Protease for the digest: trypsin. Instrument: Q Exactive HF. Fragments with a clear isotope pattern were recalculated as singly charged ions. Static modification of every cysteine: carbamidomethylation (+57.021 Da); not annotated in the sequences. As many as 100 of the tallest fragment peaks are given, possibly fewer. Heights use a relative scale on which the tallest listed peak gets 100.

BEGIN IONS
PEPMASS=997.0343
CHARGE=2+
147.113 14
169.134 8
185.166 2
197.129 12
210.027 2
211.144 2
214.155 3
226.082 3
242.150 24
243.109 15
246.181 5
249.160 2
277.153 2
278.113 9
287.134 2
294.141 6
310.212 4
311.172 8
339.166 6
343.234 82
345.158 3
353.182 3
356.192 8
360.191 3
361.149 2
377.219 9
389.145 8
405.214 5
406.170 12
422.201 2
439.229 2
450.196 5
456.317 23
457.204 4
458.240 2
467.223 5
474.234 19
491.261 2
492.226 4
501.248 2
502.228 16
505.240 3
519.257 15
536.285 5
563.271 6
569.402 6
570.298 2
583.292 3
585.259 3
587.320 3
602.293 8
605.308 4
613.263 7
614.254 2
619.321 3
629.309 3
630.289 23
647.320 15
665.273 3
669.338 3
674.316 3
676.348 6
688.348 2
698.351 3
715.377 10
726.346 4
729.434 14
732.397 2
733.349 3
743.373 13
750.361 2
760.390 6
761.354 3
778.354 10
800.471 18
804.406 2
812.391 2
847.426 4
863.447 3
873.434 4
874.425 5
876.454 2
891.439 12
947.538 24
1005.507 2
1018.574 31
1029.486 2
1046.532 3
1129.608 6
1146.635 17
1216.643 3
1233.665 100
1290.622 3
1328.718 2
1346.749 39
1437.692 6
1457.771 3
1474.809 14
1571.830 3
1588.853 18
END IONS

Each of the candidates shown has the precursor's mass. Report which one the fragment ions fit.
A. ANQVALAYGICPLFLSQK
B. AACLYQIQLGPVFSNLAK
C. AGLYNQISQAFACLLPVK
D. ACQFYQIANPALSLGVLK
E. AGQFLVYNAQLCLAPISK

C
The number of matched b and y ions is 1 for A, 1 for B, 21 for C, 1 for D and 1 for E.

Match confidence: 0.99
Peaks accounted for: y1 147.113 | y2 246.181 | y3 343.234 | y4 456.317 | y5 569.402 | y6 729.434 | y7 800.471 | y8 947.538 | y9 1018.574 | y10 1146.635 | y11 1233.665 | y12 1346.749 | y13 1474.809 | y14 1588.853 | y15²⁺ 876.454 | b3 242.150 | b4 405.214 | b5 519.257 | b6 647.320 | b8 847.426 | b10 1046.532 | y10-NH3 1129.608 | y11-NH3 1216.643 | y13-NH3 1457.771 | y14-NH3 1571.830 | b5-H2O 501.248 | b5-NH3 502.228 | b6-H2O 629.309 | b6-NH3 630.289 | b7-NH3 743.373 | a3 214.155 | a4 377.219 | a5 491.261 | a6 619.321 | int(PV-CO) 169.134 | int(PV) 197.129 | int(LP) 211.144 | int(NQ) 243.109 | int(LY-CO) 249.160 | int(LY) 277.153 | int(YN) 278.113 | int(SQA) 287.134 | int(LPV) 310.212 | int(ACL) 345.158 | int(NQI) 356.192 | int(YNQ) 406.170 | int(ACLL) 458.240 | int(FACL) 492.226